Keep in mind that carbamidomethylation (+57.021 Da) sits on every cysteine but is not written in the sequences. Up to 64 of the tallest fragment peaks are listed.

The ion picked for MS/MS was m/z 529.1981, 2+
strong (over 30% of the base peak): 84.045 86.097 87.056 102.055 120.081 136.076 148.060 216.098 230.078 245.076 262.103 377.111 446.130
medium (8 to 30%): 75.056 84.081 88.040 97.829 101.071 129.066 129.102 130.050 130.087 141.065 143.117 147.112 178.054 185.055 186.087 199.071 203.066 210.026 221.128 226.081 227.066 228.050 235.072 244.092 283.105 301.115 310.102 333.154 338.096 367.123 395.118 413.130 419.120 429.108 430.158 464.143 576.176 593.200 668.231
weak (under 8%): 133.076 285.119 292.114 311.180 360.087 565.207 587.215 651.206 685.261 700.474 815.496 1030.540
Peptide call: DNM(+15.99)SFGQNE
Confidence: 0.99
Modifications: oxidation on M3 | Formula: C41H60N12O19S | Calculated mass: 1056.3818 Da | Precursor error: -0.2 ppm | Bonds covered: 6 of 8 | Protein's organism: Flavobacterium johnsoniae | Observed mass: 1056.382 Da | Order not shown by the fragments: D1-N2, F5-G6
Labelled peaks: immonium E-H2O (84.045), immonium N (87.056), a1 (88.040), immonium Q (101.071), immonium E (102.055), immonium F (120.081), y1-H2O (130.050), y1 (148.060), b2 (230.078), y2-H2O (244.092), y2-NH3 (245.076), y2 (262.103), FGQ internal (333.154), b3-NH3 (360.087), b3 (377.111), y4-NH3 (430.158), b4-H2O (446.130), b4 (464.143), b5-H2O (593.200), b6-NH3 (651.206), b6 (668.231)

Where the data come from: The sample derives from Flavobacterium johnsoniae. Experimental condition: strain: CJ1827 (streptomycin-resistant derivative of ATCC 17061); material: cell lysate; medium: Casitone Yeast Extract (CYE); extract: anti-GFP co-immunoprecipitation after DSSO cross-linking. The protease here was trypsin. Run on Q Exactive Plus. Fragment m/z values are singly charged equivalents where a charge could be assigned, and as recorded otherwise.